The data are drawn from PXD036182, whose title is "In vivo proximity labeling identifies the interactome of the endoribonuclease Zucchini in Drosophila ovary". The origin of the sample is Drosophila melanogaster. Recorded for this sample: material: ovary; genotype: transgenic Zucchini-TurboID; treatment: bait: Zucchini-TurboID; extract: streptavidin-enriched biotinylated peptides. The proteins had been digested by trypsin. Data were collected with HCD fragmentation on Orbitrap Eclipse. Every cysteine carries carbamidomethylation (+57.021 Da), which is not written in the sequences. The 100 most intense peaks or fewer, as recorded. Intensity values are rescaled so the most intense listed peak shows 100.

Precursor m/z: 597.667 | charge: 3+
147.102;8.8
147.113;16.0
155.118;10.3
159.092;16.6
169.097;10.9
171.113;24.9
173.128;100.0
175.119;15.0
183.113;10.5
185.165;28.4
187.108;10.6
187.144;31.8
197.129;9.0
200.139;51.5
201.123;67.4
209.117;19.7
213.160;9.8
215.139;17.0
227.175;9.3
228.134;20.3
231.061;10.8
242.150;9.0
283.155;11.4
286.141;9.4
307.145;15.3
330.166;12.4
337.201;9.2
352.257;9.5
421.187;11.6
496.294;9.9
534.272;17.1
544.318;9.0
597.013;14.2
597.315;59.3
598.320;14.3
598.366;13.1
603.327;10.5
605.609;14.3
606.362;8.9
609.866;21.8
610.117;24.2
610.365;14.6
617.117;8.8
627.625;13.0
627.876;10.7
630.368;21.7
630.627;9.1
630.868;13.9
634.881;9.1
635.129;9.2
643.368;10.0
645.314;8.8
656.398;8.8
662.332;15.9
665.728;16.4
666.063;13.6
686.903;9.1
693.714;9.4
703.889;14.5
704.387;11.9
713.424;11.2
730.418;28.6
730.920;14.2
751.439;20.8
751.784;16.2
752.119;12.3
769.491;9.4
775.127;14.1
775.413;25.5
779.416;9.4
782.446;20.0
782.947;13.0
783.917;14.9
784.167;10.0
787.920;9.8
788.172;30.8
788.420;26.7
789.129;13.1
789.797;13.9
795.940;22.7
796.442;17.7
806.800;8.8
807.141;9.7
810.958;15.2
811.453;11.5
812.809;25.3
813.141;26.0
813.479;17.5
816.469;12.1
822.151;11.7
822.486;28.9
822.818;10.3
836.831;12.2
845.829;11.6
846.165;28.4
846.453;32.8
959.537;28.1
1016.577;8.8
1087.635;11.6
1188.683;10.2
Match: SLMSIATKIAIQLNCK
Certainty: 99%
Runners-up: n/a
PTMs: only the fixed ones
Cleavages seen: 14 of 15
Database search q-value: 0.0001
Source protein: Protein piwi (piwi, Q9VKM1)
Protein positions: 578-593
Protein's organism: Drosophila melanogaster
Neutral mass: 1789.979 Da
Peak assignments:
147.113  y(1)+
173.128  a(2)+
183.113  b(2)-H2O+
201.123  b(2)+
307.145  y(2)+
421.187  y(3)+
534.272  y(4)+
544.318  y(9)++
603.327  b(6)+
630.368  y(11)++
630.868  y(11)++ M+1
645.314  y(5)-NH3+
662.332  y(5)+
686.903  y(12)++
730.418  y(13)++
730.920  y(13)++ M+1
775.413  y(6)+
795.940  y(14)++
796.442  y(14)++ M+1
846.453  y(7)+
959.537  y(8)+
1016.577  b(10)+
1087.635  y(9)+
1188.683  y(10)+